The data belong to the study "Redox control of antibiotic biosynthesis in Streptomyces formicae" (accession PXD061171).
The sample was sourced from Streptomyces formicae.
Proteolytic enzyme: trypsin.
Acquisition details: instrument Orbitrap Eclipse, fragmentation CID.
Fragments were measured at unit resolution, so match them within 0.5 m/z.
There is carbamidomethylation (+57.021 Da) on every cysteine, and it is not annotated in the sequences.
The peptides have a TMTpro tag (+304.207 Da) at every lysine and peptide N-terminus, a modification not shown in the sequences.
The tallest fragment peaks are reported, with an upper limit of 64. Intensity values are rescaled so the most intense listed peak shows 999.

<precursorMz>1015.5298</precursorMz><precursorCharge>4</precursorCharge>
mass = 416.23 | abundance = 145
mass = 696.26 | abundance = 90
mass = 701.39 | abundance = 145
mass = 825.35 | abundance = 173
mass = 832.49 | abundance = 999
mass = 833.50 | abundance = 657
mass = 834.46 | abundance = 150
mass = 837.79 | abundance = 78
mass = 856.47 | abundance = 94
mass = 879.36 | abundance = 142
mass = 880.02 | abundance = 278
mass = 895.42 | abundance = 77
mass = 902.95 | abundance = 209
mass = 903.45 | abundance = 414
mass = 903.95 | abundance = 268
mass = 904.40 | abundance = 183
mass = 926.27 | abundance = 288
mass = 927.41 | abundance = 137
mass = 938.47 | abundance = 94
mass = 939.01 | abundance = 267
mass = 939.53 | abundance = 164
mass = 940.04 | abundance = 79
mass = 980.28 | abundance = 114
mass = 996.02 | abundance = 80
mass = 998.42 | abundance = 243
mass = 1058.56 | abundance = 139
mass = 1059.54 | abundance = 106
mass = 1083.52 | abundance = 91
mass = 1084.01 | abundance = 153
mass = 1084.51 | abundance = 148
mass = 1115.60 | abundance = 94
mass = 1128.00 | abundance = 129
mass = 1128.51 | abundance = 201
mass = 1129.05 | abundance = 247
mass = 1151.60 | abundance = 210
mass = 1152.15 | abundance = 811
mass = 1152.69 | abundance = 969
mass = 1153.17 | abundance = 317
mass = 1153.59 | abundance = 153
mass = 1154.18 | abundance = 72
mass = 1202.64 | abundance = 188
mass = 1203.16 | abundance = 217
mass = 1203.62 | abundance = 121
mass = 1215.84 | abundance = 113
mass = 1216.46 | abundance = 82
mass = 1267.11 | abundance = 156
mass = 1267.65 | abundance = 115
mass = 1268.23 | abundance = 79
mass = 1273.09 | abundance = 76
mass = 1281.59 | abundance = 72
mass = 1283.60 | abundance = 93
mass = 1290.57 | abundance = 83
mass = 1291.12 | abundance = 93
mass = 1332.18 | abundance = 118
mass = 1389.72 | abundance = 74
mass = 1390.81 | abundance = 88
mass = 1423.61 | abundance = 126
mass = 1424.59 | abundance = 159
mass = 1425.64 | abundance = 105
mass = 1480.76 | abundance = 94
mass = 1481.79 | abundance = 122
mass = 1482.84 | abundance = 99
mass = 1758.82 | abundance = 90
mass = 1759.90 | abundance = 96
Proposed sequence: VAEEVPEGPDAEETPDTLAPQVPIIEDVLDAVGIAR (confidence 0.90)
Modifications: only the fixed ones
Chemical formula: C172[13C]7H289N41[15N]2O63
Explained intensity: 35%
Bond coverage: 12 of 35
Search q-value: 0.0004
Protein match: 5'-3' exonuclease (KY5_1422, A0A291Q3U6)
Position in protein: 75-110
Species: Streptomyces formicae
Observed mass: 4058.090 Da
Order not shown by the fragments: V1-V5, P6-E7, D10-E12, P15-L18, P20-V22, P23-L29, D30-V32, G33-R36
Peak labels:
416.23 → y4
701.39 → y7
832.49 → b5
833.50 → b5 isotope
895.42 → y9-H2O
903.45 → y17^2+
939.01 → y18^2+
1058.56 → b7
1059.54 → b7 isotope
1083.52 → b18-H2O^2+
1115.60 → b8
1128.51 → b19^2+
1151.60 → y22^2+
1202.64 → y23^2+
1267.11 → y24^2+
1290.57 → b22^2+
1424.59 → y27^2+
1480.76 → y14